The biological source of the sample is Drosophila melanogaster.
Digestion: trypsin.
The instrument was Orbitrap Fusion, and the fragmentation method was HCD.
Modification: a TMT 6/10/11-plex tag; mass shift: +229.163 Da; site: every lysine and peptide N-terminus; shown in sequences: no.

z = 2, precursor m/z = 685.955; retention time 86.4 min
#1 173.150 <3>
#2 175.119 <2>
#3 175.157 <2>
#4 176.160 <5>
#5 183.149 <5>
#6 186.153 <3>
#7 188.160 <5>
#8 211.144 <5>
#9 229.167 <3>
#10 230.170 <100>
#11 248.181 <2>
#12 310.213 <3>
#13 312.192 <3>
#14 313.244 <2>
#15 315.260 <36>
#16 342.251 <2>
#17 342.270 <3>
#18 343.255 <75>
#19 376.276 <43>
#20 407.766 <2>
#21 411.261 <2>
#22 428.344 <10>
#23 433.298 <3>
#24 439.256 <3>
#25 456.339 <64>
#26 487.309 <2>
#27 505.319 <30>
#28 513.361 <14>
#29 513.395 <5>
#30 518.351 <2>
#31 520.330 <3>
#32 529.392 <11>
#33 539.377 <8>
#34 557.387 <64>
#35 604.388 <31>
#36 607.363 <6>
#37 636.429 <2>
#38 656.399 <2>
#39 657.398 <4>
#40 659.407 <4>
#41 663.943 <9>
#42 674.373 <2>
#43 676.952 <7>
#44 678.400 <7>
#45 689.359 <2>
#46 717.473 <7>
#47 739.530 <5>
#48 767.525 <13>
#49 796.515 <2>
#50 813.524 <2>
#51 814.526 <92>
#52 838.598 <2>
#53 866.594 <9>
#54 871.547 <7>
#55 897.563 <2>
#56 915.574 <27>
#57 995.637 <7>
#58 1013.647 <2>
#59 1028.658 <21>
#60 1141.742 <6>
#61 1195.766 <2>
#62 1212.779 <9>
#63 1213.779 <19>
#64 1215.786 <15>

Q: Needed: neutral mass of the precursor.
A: A neutral mass of 1369.895 Da follows from (m/z − 1.00728) × 2.

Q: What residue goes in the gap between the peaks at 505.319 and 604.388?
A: The spacing of 99.069 matches valine (V), whose residue mass is 99.068.

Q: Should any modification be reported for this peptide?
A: No, none to report.

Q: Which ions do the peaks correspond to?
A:
230.170 whole tag
814.526 y5
343.255 b1
456.339 b2
557.387 b3
376.276 y1
315.260 a1
604.388 y3
505.319 y2
915.574 y6
1028.658 y7
767.525 b5
529.392 a3
428.344 a2
866.594 b6
539.377 b3-18
676.952 precursor-18^2
717.473 y4
995.637 b7
211.144 internal PI
739.530 a5
183.149 internal PI-28
310.213 internal PIV
439.256 internal PIVE
312.192 internal LTP
487.309 y2-18
636.429 b4-18
407.766 y5^2
411.261 internal TPIV
796.515 y5-18
838.598 a6
897.563 y6-18

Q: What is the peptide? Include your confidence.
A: LLTPIVEK
Match probability: 0.99
Not ruled out: none found

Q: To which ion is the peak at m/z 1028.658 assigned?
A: m/z 1028.658 is identified as y7, representing the last 7 residues (LTPIVEK), charge 1+.

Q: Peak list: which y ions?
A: y1, y2, y3, y4, y5, y6 and y7.